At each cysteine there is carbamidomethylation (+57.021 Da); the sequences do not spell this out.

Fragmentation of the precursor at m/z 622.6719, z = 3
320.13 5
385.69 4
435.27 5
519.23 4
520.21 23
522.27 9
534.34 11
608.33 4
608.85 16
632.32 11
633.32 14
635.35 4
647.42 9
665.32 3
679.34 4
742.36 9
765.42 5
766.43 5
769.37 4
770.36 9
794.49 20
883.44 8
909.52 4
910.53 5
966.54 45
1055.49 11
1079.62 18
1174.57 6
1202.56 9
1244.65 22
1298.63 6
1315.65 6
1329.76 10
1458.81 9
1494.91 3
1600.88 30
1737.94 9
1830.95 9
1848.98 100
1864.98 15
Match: QHAAELHLGDFLVFLR (0.99)
Calculated mass: 1864.9948 Da | Matched intensity: 56% | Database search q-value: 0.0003 | Protein: HECT-type E3 ubiquitin transferase (Herc1, E9PZP8) | Protein positions: 1895-1910 | Order not fixed by the main ion series: F14-R16
Identified fragments: [(435.27, "y3"), (534.34, "y4"), (647.42, "y5"), (794.49, "y6"), (909.52, "y7"), (966.54, "y8"), (1079.62, "y9"), (608.85, "y10++"), (1329.76, "y11"), (1458.81, "y12"), (765.42, "y13++"), (1600.88, "y14"), (1737.94, "y15"), (320.13, "b3-NH3"), (519.23, "b5-H2O"), (520.21, "b5-NH3"), (632.32, "b6-H2O"), (769.37, "b7-H2O"), (770.36, "b7-NH3"), (883.44, "b8-NH3"), (1055.49, "b10-NH3"), (1202.56, "b11-NH3"), (1315.65, "b12-NH3")]

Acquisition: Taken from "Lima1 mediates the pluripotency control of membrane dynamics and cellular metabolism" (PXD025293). Sample: Mus musculus. Recorded for this sample: treatment: proximity-dependent biotinylation of Lima1 interactors; extract: anti-biotin antibody enrichment of biotinylated peptides. The proteins underwent trypsin digestion. MS instrument: timsTOF Pro. Charge deconvolution was applied to those fragments whose charge was readable.